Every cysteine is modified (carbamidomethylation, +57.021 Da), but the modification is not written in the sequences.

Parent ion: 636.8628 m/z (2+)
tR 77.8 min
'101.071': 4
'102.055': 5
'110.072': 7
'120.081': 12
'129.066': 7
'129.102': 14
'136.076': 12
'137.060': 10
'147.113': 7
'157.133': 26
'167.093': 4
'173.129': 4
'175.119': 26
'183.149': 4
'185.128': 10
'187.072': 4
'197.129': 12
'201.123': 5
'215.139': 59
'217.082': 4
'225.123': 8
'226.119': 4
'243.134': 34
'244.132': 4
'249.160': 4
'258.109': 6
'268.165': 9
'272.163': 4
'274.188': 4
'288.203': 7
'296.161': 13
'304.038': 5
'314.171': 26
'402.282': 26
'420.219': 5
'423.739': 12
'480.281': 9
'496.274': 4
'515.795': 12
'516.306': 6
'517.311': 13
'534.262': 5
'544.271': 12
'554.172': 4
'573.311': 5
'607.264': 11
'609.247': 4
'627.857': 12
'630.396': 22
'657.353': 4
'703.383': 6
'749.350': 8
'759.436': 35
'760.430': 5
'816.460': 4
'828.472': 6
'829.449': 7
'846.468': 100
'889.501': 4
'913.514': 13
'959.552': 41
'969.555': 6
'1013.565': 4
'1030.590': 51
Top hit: ELALSELDKVR (99%)
Elemental formula: C55H97N15O19
Calculated monoisotopic mass: 1271.7085 Da
Share of listed intensity explained: 70%
Cleavages seen: 9 of 10
Organism: Helicobacter cinaedi
Precursor neutral mass: 1271.711 Da
Order taken from the database: E1-L2
Annotated peaks:
- a1, 102.055
- LA-CO internal, 157.133
- LS-CO internal, 173.129
- y1, 175.119
- LA internal, 185.128
- LS internal, 201.123
- a2, 215.139
- SE internal, 217.082
- b2-H2O, 225.123
- b2, 243.134
- ALS internal, 272.163
- y2, 274.188
- b3-H2O, 296.161
- b3, 314.171
- y3, 402.282
- y7^2, 423.739
- y8^2, 480.281
- b5-H2O, 496.274
- y9^2, 515.795
- y4, 517.311
- p-H2O^2, 627.857
- y5, 630.396
- y6, 759.436
- y7-NH3, 829.449
- y7, 846.468
- y8, 959.552
- y9-NH3, 1013.565
- y9, 1030.590

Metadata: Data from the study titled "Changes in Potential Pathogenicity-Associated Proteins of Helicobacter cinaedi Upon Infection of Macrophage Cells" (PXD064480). The sample comes from Helicobacter cinaedi CCUG 18818 = ATCC BAA-847. The sample: strain: ATCC BAA-847. Digestion: trypsin. The instrument used was Q Exactive HF.